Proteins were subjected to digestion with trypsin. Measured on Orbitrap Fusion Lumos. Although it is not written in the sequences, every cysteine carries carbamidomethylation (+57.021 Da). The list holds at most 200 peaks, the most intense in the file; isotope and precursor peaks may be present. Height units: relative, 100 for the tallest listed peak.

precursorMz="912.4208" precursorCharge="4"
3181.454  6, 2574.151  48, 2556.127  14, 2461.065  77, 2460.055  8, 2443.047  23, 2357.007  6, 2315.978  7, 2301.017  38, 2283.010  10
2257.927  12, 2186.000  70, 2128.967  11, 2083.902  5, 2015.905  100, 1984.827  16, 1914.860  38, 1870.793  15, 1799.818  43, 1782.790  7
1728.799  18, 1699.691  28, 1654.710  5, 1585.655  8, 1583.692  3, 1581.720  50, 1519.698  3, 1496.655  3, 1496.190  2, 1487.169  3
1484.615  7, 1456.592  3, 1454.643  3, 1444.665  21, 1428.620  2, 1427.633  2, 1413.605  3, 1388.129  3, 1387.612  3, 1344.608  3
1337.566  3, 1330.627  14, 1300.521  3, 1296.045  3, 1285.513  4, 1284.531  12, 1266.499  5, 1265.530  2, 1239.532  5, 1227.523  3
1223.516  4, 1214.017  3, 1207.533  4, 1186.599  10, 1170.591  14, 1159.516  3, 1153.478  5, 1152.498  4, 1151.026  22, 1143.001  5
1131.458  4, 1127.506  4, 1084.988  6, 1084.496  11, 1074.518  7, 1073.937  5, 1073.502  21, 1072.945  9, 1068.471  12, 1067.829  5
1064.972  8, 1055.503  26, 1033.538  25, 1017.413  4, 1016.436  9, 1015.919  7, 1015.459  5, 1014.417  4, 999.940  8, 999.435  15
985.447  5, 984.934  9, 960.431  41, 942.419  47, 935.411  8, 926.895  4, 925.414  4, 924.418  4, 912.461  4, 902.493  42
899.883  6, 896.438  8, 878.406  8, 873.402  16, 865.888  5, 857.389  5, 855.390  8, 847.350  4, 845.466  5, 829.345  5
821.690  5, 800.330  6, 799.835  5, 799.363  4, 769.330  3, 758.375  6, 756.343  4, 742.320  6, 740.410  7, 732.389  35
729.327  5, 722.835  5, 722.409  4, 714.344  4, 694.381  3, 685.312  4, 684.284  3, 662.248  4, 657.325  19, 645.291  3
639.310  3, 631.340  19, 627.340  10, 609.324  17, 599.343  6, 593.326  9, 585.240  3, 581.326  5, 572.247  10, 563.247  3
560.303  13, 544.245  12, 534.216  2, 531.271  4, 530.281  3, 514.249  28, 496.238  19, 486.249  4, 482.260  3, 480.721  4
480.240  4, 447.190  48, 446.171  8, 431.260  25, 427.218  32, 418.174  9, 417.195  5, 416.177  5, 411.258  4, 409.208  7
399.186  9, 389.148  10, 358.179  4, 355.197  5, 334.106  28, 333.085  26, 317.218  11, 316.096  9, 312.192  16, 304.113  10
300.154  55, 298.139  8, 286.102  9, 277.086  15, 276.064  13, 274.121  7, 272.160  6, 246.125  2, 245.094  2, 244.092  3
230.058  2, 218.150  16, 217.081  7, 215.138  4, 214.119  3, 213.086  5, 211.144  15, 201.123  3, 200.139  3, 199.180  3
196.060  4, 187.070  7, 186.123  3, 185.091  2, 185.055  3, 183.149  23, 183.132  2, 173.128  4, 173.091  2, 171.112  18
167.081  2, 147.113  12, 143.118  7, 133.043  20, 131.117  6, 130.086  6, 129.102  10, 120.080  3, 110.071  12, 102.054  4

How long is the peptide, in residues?
The peptide has 33 residues.

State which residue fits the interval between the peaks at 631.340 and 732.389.
Spacing 101.049 -> threonine (T), residue mass 101.048.

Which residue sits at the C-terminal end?
Residue: lysine (K).

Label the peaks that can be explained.
y1+ = 147.113, y2+ = 218.150, y3+ = 317.218, y4+ = 431.260, y5+ = 560.303, y6+ = 631.340, y7+ = 732.389, y8+ = 845.466, y9+ = 902.493, y10+ = 1033.538, y11+ = 1170.591, y12+ = 1330.627, y13+ = 1444.665, y13++ = 722.835, y14+ = 1581.720, y15+ = 1728.799, y16+ = 1799.818, y17+ = 1914.860, y18+ = 2015.905, y20+ = 2186.000, y21+ = 2301.017, y21++ = 1151.026, y22+ = 2461.065, y23+ = 2574.151, y31+++ = 1159.516, b2+ = 171.112, b3+ = 300.154, b4+ = 447.190, b5+ = 544.245, b6+ = 657.325, b7+ = 758.375, b8+ = 873.402, b9+ = 960.431, b11+ = 1186.599, y1-H2O+ = 129.102, y1-NH3+ = 130.086, y2-H2O+ = 200.139, y2-NH3+ = 201.123, y13-NH3+ = 1427.633, y16-NH3+ = 1782.790, y20-H2O++ = 1084.496, y21-H2O+ = 2283.010, y22-H2O+ = 2443.047, y23-H2O+ = 2556.127, y27-NH3++ = 1487.169, b6-CH4SO+ = 593.326, b6-H2O+ = 639.310, b7-CH4SO+ = 694.381, b8-H2O+ = 855.390, b9-CH4SO+ = 896.438, b9-H2O+ = 942.419, b10-H2O+ = 1055.503, b22-NH3+ = 2460.055, a2+ = 143.118, a3+ = 272.160, TA internal = 173.091, PL-CO internal = 183.149, NV-CO internal = 186.123, GE internal = 187.070, PL internal = 211.144, NV internal = 214.119, LT internal = 215.138, TD internal = 217.081, EN internal = 244.092, M[+15.9949]P internal = 245.094, LC-CO internal = 246.125, LC internal = 274.121, CD internal = 276.064, EM[+15.9949] internal = 277.086, TDS-H2O internal = 286.102, TDS internal = 304.113, PLT internal = 312.192, GEM[+15.9949]-H2O internal = 316.096, CDG internal = 333.085, GEM[+15.9949] internal = 334.106, M[+15.9949]PL internal = 358.179, LCD internal = 389.148, TAEN internal = 416.177, LTDS internal = 417.195, PLTD internal = 427.218, LCDG internal = 446.171, PLTDS internal = 514.249, immonium E = 102.054, immonium H = 110.071, immonium F = 120.080, immonium C(cam) = 133.043, y20-H2O++ 13C = 1084.988

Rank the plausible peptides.
- IGEM[+15.9949]PLTDSILCDGLTDAFHNCHMGITAENVAK	0.99

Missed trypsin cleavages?
No missed cleavages.